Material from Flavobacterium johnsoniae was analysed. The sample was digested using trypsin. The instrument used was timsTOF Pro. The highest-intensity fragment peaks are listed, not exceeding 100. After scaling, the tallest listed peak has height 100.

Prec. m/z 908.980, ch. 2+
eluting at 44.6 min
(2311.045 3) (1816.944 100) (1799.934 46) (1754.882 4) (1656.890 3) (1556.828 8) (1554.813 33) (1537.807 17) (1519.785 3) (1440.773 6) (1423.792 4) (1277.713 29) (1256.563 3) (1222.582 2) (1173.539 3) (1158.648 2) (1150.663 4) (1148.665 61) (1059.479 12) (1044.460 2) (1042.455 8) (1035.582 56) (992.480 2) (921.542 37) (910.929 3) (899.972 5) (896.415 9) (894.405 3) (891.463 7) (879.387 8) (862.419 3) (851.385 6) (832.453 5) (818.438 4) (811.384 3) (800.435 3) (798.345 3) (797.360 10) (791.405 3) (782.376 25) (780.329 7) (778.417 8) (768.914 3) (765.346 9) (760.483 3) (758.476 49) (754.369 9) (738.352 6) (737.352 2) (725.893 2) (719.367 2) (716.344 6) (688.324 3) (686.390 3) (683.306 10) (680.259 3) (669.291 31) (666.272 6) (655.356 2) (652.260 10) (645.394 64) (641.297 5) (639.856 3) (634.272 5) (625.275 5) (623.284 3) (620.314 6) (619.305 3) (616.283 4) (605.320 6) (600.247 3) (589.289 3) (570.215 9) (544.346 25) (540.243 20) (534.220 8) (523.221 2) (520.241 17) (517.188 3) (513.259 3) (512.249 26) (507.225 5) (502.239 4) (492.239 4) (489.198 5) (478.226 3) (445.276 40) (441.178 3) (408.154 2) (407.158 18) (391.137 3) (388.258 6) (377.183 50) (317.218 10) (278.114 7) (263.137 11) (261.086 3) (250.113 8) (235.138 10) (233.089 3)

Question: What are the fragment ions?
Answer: 263.137 = b2+, 278.114 = int(NY), 317.218 = y3+, 377.183 = b3+, 388.258 = y4+, 407.158 = int(NYE), 445.276 = y5+, 512.249 = a4+, 520.241 = int(NYEL), 523.221 = b4-NH3+, 540.243 = b4+, 544.346 = y6+, 641.297 = a5+, 645.394 = y7+, 652.260 = b5-NH3+, 669.291 = b5+, 758.476 = y8+, 765.346 = b6-NH3+, 768.914 = y14-H2O++, 782.376 = b6+, 818.438 = y15-H2O++, 879.387 = b7-NH3+, 896.415 = b7+, 899.972 = precursor-H2O++, 921.542 = y9+, 1035.582 = y10+, 1042.455 = b8-NH3+, 1059.479 = b8+, 1148.665 = y11+, 1277.713 = y12+, 1440.773 = y13+, 1537.807 = y14-NH3+, 1554.813 = y14+, 1816.944 = precursor+

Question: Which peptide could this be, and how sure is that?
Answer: YVNYELNYLTVGAVAK (high)

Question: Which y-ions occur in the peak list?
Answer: y3, y4, y5, y6, y7, y8, y9, y10, y11, y12, y13 and y14.

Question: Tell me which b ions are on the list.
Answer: b2, b3, b4, b5, b6, b7 and b8.